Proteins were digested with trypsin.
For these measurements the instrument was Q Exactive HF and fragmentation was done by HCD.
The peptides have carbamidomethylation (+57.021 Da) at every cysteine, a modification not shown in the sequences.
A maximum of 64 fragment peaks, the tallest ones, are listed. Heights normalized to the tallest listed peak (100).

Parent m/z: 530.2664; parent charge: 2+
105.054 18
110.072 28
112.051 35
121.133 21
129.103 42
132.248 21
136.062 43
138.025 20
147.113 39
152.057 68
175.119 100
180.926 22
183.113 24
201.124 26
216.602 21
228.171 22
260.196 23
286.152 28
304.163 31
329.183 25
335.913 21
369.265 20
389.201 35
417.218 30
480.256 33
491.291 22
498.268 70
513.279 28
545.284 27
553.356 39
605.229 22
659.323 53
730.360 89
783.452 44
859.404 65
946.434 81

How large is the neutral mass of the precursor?
1058.518 Da, i.e. (m/z − 1.00728) × 2.

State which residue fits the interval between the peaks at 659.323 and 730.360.
The gap comes to 71.037. The residue that fits is alanine (A), residue mass 71.037.

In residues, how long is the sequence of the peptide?
A total of 9 residues.

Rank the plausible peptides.
LSEANQQNR (0.90)

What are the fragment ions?
175.119,y1
417.218,y3
545.284,y4
659.323,y5
730.360,y6
859.404,y7
946.434,y8
201.124,b2
183.113,b2-H2O